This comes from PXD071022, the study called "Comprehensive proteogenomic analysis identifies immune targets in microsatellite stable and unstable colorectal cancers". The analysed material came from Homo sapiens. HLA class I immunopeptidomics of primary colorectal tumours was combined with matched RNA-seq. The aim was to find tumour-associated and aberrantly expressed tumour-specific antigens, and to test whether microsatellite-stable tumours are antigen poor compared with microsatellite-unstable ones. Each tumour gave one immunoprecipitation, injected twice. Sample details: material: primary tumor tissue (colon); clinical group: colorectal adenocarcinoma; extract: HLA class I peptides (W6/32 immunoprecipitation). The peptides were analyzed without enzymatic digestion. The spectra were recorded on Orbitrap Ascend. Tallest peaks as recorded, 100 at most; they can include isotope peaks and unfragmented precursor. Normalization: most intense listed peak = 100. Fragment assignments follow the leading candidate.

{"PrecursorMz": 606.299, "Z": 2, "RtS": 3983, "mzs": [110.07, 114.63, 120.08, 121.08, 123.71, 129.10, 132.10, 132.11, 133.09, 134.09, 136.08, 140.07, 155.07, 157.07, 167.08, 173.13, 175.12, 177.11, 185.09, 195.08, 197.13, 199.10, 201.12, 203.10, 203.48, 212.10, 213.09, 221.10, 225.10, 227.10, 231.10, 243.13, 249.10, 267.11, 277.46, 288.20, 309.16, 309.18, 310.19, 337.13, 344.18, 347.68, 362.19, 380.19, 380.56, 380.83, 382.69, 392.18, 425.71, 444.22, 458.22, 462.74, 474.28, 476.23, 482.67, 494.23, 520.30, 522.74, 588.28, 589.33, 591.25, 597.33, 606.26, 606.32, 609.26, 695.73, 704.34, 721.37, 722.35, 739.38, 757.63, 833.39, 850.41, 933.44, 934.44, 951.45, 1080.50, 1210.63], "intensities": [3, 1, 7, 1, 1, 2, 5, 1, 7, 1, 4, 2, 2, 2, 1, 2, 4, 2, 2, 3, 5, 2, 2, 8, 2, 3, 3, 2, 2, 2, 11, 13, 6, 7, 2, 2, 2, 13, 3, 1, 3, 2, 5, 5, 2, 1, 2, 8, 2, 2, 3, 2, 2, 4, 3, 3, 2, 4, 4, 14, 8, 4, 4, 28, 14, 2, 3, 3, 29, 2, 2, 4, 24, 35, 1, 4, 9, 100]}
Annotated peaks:
  132.10 y1
  362.19 y3
  267.11 b2
  380.19 b3
  494.23 b4
  609.26 b5
  722.35 b6
  850.41 b7
  425.71 b7(2+)
  951.45 b8
  476.23 b8(2+)
  1080.50 b9
  243.13 y2-18
  344.18 y3-18
  249.10 b2-18
  591.25 b5-18
  704.34 b6-18
  833.39 b7-17
  933.44 b8-18
  203.10 internal-TE-28
  213.09 internal-TE-18
  231.10 internal-TE
  458.22 internal-DLQT
  110.07 immonium H
  934.44 b8-18+i
Ranked matches: {"EHINDLQTEL": "high"}
PTMs: none
Monoisotopic mass: 1210.5830 Da
Intensity explained: 43%
Bond coverage: 8 of 9
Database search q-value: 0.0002
Protein: Serine/threonine-protein kinase LMTK2 (LMTK2, Q8IWU2)
Residues: 740-749
Protein's organism: Homo sapiens
Measured neutral mass: 1210.583 Da
Order not fixed by the main ion series: E1-H2